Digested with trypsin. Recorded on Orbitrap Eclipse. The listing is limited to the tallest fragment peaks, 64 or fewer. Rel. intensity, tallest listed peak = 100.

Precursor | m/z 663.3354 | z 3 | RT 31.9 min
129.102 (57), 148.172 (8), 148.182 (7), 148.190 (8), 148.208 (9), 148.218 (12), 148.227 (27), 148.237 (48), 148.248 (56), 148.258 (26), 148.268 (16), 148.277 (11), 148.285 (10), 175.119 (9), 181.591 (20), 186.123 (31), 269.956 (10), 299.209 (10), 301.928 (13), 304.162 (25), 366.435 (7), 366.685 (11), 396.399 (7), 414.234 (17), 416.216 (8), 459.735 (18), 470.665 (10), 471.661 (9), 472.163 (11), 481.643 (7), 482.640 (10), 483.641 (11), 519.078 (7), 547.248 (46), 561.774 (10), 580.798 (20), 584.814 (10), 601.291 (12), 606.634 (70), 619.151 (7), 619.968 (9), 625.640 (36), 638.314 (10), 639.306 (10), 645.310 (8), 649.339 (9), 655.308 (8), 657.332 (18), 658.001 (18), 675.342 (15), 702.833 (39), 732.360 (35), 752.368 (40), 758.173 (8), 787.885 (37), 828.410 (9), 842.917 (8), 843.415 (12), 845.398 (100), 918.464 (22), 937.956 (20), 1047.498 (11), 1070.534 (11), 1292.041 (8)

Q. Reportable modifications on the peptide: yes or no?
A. None to report.

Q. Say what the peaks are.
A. 175.12 = y1 +R, 304.16 = y2 +E, 547.25 = y5 +GGE, 675.34 = y6 +K, 732.36 = y7 +G, 366.69 = y7++, 416.22 = y8++ +V, 918.46 = y9 +S, 459.74 = y9++, 1047.50 = y10 +E, 580.80 = y11++ +L, 638.31 = y12++ +D, 702.83 = y13++ +E, 752.37 = y14++ +V, 787.89 = y15++ +A, 845.40 = y16++ +D, 606.63 = y17+++ +K, 937.96 = y18++ +G, 625.64 = y18+++, 299.21 = b3 +LGK, 414.23 = b4 +D, 828.41 = b8, 1070.53 = b10 +LE, 657.33 = b13++ +SVG, 842.92 = b17++, 186.12 = int GK, 843.42 = b17++ M+1

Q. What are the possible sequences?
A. {"LGKDAVEDLESVGKGGEER": "99%"}